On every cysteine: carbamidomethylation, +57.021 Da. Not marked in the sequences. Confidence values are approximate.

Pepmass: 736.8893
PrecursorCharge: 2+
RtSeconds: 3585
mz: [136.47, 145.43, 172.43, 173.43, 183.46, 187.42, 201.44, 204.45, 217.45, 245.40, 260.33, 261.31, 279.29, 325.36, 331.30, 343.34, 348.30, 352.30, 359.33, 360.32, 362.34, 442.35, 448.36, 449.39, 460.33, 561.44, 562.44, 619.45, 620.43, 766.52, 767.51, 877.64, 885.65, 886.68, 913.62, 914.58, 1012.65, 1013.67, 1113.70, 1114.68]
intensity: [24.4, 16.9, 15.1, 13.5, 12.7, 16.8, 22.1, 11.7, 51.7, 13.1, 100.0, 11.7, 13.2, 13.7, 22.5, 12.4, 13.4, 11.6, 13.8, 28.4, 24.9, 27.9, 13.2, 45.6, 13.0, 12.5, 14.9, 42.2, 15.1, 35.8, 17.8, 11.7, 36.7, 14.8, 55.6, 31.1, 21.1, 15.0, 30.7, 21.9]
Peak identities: 448.36: y_4; 561.44: y_5 +L; 885.65: y_8 +PNI; 1113.70: y_10 +LD; 245.40: b_2 +ML; 360.32: b_3 +D; 217.45: a_2; 886.68: y_8 13C; 1114.68: y_10 13C
Proposed sequence: MLDLDPNILTAEK
Posterior probability: 90%
Formula: C64H109N15O22S
Mass error: +3.3 ppm
Intensity explained: 24%
Species: Trypanosoma brucei
Precursor neutral mass: 1471.764 Da
Order not fixed by the main ion series: M1-L2, L4-D5, P6-I8, T10-K13

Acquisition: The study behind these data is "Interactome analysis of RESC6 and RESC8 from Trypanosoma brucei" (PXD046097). Species: Trypanosoma brucei. The sample: strain: procyclic form 29-13; material: mitochondrial extract; extract: streptavidin pulldown of biotinylated proteins; genotype: parental (no TurboID). Peptides were generated by digestion with trypsin. How were the spectra acquired? On Orbitrap Fusion Lumos, using HCD. Fragment m/z values are accurate only to about 0.5.